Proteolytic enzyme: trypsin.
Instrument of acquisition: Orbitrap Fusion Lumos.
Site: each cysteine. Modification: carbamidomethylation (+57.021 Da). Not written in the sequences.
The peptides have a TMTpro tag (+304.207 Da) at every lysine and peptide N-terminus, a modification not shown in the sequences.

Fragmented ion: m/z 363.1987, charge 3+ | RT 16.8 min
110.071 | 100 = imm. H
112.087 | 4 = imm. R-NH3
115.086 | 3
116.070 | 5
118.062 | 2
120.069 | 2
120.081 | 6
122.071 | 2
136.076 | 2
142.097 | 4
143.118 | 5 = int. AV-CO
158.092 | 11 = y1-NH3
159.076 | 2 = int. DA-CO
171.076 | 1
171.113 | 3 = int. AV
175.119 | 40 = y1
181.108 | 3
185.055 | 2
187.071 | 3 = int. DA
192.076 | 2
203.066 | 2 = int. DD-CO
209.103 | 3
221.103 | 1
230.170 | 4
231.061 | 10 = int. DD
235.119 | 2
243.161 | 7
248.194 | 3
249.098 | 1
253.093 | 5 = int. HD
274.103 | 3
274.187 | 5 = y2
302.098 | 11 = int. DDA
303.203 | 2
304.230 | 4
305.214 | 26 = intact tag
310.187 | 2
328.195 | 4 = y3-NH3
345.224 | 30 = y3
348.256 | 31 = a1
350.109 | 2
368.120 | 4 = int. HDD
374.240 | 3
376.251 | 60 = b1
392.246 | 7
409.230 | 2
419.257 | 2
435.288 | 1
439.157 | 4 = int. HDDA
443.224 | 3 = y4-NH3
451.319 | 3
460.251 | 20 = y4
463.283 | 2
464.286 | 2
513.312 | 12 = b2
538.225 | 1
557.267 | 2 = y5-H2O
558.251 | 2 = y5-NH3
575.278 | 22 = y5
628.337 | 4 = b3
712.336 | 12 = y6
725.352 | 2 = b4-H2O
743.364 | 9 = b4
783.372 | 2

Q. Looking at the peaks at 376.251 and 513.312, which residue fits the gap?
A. The gap is 137.061, which matches histidine (H), residue mass 137.059.

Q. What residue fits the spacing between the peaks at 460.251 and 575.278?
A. Difference 115.027, in line with aspartate (D) (residue mass 115.027).

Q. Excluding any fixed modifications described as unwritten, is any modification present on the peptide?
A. No, there is none to report.

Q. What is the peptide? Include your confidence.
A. AHDDAVR - 0.99

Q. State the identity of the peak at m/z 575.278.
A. It is y5 at m/z 575.278: the last 5 residues (DDAVR), charge 1+.

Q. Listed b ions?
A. b1, b2, b3 and b4.